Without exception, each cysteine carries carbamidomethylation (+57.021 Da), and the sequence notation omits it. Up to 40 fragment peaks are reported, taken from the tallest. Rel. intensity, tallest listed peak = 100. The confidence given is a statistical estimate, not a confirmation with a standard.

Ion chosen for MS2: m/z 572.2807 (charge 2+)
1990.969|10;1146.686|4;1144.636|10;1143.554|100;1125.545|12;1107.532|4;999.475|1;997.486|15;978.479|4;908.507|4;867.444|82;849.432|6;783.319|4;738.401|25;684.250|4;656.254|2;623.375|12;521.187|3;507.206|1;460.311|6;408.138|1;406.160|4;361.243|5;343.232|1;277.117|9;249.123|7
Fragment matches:
ion	m/z
precursor	1143.554
y6	867.444
y5	738.401
y4	623.375
b2	277.117
a2	249.123
y3	460.311
y6-H2O	849.432
y2	361.243
y7-H2O	978.479
b3	406.160
b6	783.319
b5	684.250
b4	521.187
a5	656.254
internal-EDY	408.138
y2-H2O	343.232
internal-EDYV	507.206
Putative peptide: FEEDYVK[hydroxyisobutyryl]K (prob. 85%)
Monoisotopic mass: 1142.5496 Da; Mass error: -2.4 ppm; Share of listed intensity explained: 82%; Backbone bonds with an ion: 5 of 7; Protein match: Sulfotransferase 1 family member D1 (Sult1d1, Q3UZZ6); Position in protein: 276-283; Species: Mus musculus; Order not shown by the fragments: F1-E2, K7-K8

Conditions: Material from Mus musculus was analysed. Proteins were proteolysed with trypsin. Spectra were acquired on timsTOF Pro. Processing: isotope clusters collapsed and converted to charge 1; other peaks left as measured.